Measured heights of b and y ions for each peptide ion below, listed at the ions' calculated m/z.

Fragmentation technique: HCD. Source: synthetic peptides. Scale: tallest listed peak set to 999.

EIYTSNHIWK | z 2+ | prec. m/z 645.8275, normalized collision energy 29
147.1128 434 y1+
243.1339 436 b2+
333.1921 429 y2+
406.1973 100 b3+
443.2325 196 y7++
446.2762 128 y3+
524.7642 452 y8++
572.7747 38 b9++
583.3351 155 y4+
697.3780 88 y5+
784.4100 471 y6+
845.3788 39 b7+
885.4577 723 y7+
958.4629 44 b8+
1048.5210 999 y8+

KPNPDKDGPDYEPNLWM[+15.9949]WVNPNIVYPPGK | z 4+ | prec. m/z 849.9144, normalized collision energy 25
147.1128 19 y1+
204.1343 12 y2+
226.1550 38 b2+
301.1870 114 y3+
340.1979 15 b3+
398.2398 999 y4+
492.7793 131 y9++
523.2390 29 b14+++
532.7540 49 b10++
549.8007 53 y10++
552.2776 29 b5+
560.9337 21 b15+++
561.3031 174 y5+
622.9601 57 b16+++
660.3715 105 y6+
671.9719 160 b17+++
678.8069 106 b12++
692.3746 20 y12++
733.9984 34 b18+++
765.8923 18 y13++
773.4556 43 y7+
784.3548 194 b14++
795.3995 14 b7+
840.8969 482 b15++
875.4007 24 b22+++
887.4985 37 y8+
913.0953 87 b23+++
933.9365 225 b16++
984.5513 331 y9+
1007.4542 440 b17++
1064.5007 18 b10+
1098.5942 335 y10+
1100.4939 114 b18++
1150.0281 99 b19++
1197.6626 81 y11+
1207.0496 119 b20++
1312.5974 21 b22++
1356.6067 42 b12+
1369.1394 28 b23++
1383.7419 57 y12+
1418.6736 20 b24++
1530.7773 17 y13+

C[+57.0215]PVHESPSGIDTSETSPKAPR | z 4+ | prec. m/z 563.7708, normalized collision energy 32
175.1190 59 y1+
247.6126 21 b4++
272.1717 151 y2+
284.6819 79 y5++
312.1339 112 b5++
328.1979 56 y6++
343.2088 108 y3+
355.6500 208 b6++
357.1591 71 b3+
378.7218 115 y7++
404.1763 58 b7++
443.2431 90 y8++
447.6924 41 b8++
471.3038 24 y4+
476.2031 49 b9++
486.7591 283 y9++
494.2180 96 b4+
514.9301 209 y15+++
537.2829 385 y10++
568.3566 379 y5+
594.7964 999 y11++
623.2606 93 b5+
651.3384 117 y12++
655.3886 193 y6+
679.8492 266 y13++
710.2927 355 b6+
723.3652 293 y14++
756.4363 219 y7+
771.8915 150 y15++
885.4789 94 y8+
894.3774 43 b8+
951.3989 216 b9+
972.5109 123 y9+
1073.5586 58 y10+
1188.5854 59 y11+

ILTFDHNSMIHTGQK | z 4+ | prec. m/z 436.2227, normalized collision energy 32
147.1128 467 y1+
227.1754 312 b2+
275.1714 51 y2+
285.6534 357 y5++
332.1928 471 y3+
384.8575 161 y10+++
423.1998 114 y11+++
433.2405 950 y4+
451.2317 42 y8++
472.2226 170 y12+++
505.9052 406 y13+++
508.2531 56 y9++
543.5999 36 y14+++
570.2994 999 y5+
576.7826 456 y10++
634.2960 484 y11++
683.3835 395 y6+
707.8303 273 y12++
758.3541 272 y13++
814.4240 180 y7+
901.4560 373 y8+
1015.4990 384 y9+

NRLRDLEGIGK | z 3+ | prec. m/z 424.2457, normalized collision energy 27
147.1128 216 y1+
204.1343 270 y2+
270.6719 37 b4++
271.1513 19 b2+
317.2183 12 y3+
328.1854 297 b5++
374.2398 83 y4+
384.7274 19 b6++
449.2487 129 b7++
477.7594 701 b8++
500.7929 48 y9++
503.2824 44 y5+
534.3015 445 b9++
562.8122 999 b10++
616.3665 42 y6+
655.3634 20 b5+
731.3934 13 y7+
954.5115 18 b8+

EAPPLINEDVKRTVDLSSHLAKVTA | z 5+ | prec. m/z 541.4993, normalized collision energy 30
191.1026 612 y2+
201.0870 353 b2+
301.6972 79 y6++
370.2267 227 y7++
413.7427 124 y8++
418.2660 135 y4+
457.2587 129 y9++
489.3031 649 y5+
513.8007 461 y10++
542.6493 212 y15+++
571.3142 111 y11++
575.6721 327 y16+++
614.0144 363 y17+++
657.0286 308 y18+++
695.0429 666 y19+++
732.7376 999 y20+++
770.4323 363 y21+++
802.7832 96 y22+++

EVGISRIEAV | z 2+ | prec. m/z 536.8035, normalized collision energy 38
118.0863 166 y1+
189.1234 105 y2+
229.1183 58 b2+
286.1397 48 b3+
587.3511 54 y5+
642.3569 24 b6+
674.3832 536 y6+
755.4410 22 b7+
787.4672 78 y7+
844.4887 999 y8+
884.4836 53 b8+
943.5571 25 y9+
955.5208 23 b9+

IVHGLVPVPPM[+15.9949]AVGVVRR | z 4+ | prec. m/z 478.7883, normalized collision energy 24
175.1190 13 y1+
213.1598 2 b2+
310.2000 12 b6++
334.1955 13 y9+++
350.2187 8 b3+
358.7263 470 b7++
366.5464 743 y10+++
407.2401 26 b4+
408.2605 53 b8++
431.9202 61 y12+++
452.2633 7 y8++
456.7869 7 b9++
500.7897 225 y9++
520.3242 54 b5+
549.3160 999 y10++
567.3311 11 y16+++
598.8502 19 y11++
600.3539 3 y17+++
619.3926 229 b6+
647.3766 87 y12++
716.4454 23 b7+
815.5138 157 b8+

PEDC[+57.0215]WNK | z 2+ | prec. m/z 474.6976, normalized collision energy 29
147.1128 246 y1+
227.1026 350 b2+
261.1557 280 y2+
342.1296 240 b3+
447.2350 160 y3+
502.1602 245 b4+
607.2657 279 y4+
688.2396 105 b5+
722.2927 766 y5+
802.2825 50 b6+
851.3352 999 y6+